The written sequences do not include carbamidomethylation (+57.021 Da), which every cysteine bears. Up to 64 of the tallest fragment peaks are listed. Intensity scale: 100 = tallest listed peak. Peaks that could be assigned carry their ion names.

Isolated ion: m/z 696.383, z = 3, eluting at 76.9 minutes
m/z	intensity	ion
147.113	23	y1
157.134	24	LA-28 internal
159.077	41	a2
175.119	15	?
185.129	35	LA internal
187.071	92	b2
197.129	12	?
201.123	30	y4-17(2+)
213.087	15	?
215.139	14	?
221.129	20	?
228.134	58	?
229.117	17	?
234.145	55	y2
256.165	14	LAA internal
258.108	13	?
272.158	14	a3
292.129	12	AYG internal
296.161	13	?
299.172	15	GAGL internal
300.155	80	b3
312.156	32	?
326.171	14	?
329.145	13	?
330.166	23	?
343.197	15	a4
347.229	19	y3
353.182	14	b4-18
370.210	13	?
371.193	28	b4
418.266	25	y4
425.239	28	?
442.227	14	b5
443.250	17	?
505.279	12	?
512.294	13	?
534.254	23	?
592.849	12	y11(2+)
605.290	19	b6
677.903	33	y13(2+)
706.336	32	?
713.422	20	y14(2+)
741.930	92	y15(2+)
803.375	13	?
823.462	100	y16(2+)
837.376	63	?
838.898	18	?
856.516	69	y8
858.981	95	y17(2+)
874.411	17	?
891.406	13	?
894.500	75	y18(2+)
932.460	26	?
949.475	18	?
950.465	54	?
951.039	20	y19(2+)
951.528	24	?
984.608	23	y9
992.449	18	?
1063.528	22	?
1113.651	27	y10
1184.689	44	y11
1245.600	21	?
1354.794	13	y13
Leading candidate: GELAAYGAGLAEKPEIVALSK
Chance of being right: 0.99
Other possibilities: nothing close
Molecular formula: C94H155N23O30 | Calculated mass: 2086.1310 Da | Matched intensity: 63% | Cleavages seen: 15 of 20 | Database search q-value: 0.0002 | From protein: GTPase Obg (obgE, A0ABX6EN74) | Position in protein: 260-280 | Residues whose order the peaks leave open: G1-E2, G9-L10, P14-V17

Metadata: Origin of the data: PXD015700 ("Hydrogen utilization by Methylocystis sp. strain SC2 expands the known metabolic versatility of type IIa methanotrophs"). Sample origin: Methylocystis hydrogenophila. Experimental condition: strain: SC2; material: cells. Proteins were subjected to digestion with trypsin. The mass spectrometer was Q Exactive.